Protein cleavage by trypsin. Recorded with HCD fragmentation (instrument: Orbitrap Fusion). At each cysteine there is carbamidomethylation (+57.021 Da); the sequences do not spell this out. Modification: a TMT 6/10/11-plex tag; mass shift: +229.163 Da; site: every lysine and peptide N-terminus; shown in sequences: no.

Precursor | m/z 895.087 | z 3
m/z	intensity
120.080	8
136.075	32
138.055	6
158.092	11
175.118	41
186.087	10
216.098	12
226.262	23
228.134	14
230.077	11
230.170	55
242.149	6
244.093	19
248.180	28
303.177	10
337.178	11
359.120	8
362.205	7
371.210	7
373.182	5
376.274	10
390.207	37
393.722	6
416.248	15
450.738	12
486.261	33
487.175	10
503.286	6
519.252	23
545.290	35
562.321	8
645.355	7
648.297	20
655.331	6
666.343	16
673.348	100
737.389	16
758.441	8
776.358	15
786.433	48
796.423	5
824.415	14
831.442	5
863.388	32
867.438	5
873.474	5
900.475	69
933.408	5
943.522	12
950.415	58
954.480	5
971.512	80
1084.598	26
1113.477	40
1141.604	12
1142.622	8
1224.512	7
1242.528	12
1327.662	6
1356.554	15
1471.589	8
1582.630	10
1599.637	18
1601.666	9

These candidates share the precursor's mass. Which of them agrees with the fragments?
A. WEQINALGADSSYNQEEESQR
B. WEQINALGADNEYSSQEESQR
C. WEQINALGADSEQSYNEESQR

Final answer: B, WEQINALGADNEYSSQEESQR. The matched b and y ions number 17 for A, 20 for B and 17 for C.

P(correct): 99%
Fragment assignments: {"b3+": 673.35, "b6+": 971.51, "b5+": 900.48, "y8+": 950.42, "whole tag": 230.17, "b4+": 786.43, "y1+": 175.12, "y9+": 1113.48, "y3+": 390.21, "b2+": 545.29, "imm Y": 136.08, "y7+": 863.39, "b7+": 1084.60, "y4+": 519.25, "y5+": 648.30, "internal NE": 244.09, "y14+": 1599.64, "b1+": 416.25, "y6+": 776.36, "y11+": 1356.55, "internal IN": 228.13, "a6+": 943.52, "y10+": 1242.53, "internal SQ": 216.10, "y1-NH3+": 158.09, "internal DN": 230.08, "internal NA": 186.09, "y2+": 303.18, "y14-NH3+": 1582.63, "internal DNE": 359.12, "y12+": 1471.59, "a4+": 758.44, "y10-H2O+": 1224.51, "a3+": 645.36, "internal QI": 242.15, "b3-H2O+": 655.33, "b6-NH3+": 954.48, "y3-NH3+": 373.18}